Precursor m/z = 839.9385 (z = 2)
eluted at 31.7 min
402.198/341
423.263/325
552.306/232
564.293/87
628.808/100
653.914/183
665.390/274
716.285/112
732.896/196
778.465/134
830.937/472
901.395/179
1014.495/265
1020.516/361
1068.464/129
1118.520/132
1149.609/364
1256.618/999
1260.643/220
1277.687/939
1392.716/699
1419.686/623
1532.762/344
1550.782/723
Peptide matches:
  KSAN[+0.9840]QQNEILEYLK	98%
Modifications: deamidation on N4 | Monoisotopic mass: 1677.8574 Da | Explained intensity: 87% | Cleavages seen: 10 of 13 | Order taken from the database: S2-A3, Q6-E8
Annotated peaks:
402.198: b_4
423.263: y_3
552.306: y_4
564.293: b_10^2
628.808: b_11^2
665.390: y_5
778.465: y_6
830.937: p-H2O^2
901.395: b_8
1014.495: b_9
1149.609: y_9
1256.618: b_11
1260.643: y_10-NH3
1277.687: y_10
1392.716: y_11
1419.686: b_12
1532.762: b_13
1550.782: y_13

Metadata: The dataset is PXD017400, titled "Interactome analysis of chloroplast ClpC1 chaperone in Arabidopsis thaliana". The sample originates from Arabidopsis thaliana. The protease here was trypsin. Measurements were performed with Q Exactive as the instrument.